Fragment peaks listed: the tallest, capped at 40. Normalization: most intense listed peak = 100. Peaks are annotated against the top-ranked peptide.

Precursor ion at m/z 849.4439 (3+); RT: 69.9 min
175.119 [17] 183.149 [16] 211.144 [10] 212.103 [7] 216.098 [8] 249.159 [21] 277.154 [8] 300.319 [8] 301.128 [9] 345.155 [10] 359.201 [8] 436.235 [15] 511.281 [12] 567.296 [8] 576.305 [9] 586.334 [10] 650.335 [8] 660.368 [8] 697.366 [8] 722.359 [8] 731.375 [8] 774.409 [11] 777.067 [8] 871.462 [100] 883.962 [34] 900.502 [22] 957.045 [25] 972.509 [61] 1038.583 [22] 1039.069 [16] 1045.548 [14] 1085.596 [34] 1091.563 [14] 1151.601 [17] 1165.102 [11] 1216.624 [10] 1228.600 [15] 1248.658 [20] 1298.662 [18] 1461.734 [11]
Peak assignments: 175.119 = y1+ +R, 359.201 = y3+ +SP, 660.368 = y6+ +TSL, 774.409 = y7+ +N, 871.462 = y8+ +P, 436.235 = y8++, 972.509 = y9+ +T, 1085.596 = y10+ +I, 1248.658 = y11+ +Y, 345.155 = b3+ +WGT, 1151.601 = b11+, 576.305 = b11++, 1298.662 = b12+ +F, 1461.734 = b13+ +Y, 731.375 = b13++, 567.296 = b11-H2O++, 722.359 = b13-H2O++, 183.149 = int IP-CO, 211.144 = int IP, 212.103 = int PN, 216.098 = int SQ, 249.159 = int YI-CO, 277.154 = int YI
Sequences that fit:
  WGTIPRGPASQFYITPNTSLSPR (confidence 0.90)
Modified residues: none | Formula: C116H176N32O33 | Calculated monoisotopic mass: 2545.3078 Da | Mass error: +0.8 ppm | Matched intensity: 64% | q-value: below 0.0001 | Organism: Mus musculus | Measured neutral mass: 2545.310 Da

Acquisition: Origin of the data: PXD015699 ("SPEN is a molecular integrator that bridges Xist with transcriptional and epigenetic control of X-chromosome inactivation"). This sample is of Mus musculus origin. The sample: material: nuclear extract; extract: GFP-trap immunoprecipitate. Digestion enzyme: trypsin. These are HCD spectra acquired on Q Exactive HF-X.